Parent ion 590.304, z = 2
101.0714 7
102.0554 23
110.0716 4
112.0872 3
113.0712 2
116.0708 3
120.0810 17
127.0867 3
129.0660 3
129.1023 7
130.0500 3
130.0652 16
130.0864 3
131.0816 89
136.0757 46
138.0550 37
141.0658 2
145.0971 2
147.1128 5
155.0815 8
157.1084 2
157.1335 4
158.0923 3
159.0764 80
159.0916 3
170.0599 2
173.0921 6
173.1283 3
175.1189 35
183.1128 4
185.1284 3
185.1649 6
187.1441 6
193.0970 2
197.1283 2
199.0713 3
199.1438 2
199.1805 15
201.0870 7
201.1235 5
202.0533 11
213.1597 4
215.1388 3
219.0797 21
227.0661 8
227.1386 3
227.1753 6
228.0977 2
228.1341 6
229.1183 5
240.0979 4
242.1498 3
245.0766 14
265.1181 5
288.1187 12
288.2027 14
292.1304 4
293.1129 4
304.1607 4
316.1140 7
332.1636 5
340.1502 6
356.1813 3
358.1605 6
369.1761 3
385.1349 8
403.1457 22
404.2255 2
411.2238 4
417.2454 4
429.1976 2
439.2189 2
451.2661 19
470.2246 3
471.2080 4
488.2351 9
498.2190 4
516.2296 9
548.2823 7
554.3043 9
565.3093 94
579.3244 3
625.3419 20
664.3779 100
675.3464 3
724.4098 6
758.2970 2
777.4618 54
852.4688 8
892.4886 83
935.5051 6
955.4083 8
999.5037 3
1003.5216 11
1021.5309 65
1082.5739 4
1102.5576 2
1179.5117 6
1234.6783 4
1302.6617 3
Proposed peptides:
1) SAEDLVNYLR (confidence 99%)
PTMs: none
Molecular formula: C51H82N14O18
Calculated mass: 1178.5932 Da
Cleavages seen: 8 of 9
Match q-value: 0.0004
Observed mass: 1178.593 Da
Labelled peaks:
175.1189: y1+
288.2027: y2+
451.2661: y3+
565.3093: y4+
664.3779: y5+
777.4618: y6+
892.4886: y7+
1021.5309: y8+
159.0764: b2+
288.1187: b3+
403.1457: b4+
516.2296: b5+
157.1084: y1-H2O+
158.0923: y1-NH3+
548.2823: y4-NH3+
1003.5216: y8-H2O+
141.0658: b2-H2O+
385.1349: b4-H2O+
498.2190: b5-H2O+
131.0816: a2+
488.2351: a5+
173.0921: int. AE-CO
185.1649: int. LV-CO
201.0870: int. AE
201.1235: int. DL-CO
213.1597: int. LV
227.0661: int. ED-H2O
229.1183: int. DL
245.0766: int. ED
316.1140: int. AED
340.1502: int. EDL-H2O
358.1605: int. EDL
429.1976: int. AEDL
102.0554: imm. E
112.0872: imm. R-NH3
136.0757: imm. Y

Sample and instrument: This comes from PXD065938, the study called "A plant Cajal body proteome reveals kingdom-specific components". The sample was obtained from Nicotiana benthamiana. Conditions of this sample: material: leaf; extract: streptavidin-enriched biotinylated proteins; treatment: biotin labelling; method: Q Exactive HF, top7; pooled peak list. Protease for the digest: trypsin. Fragments with a clear isotope pattern were recalculated as singly charged ions.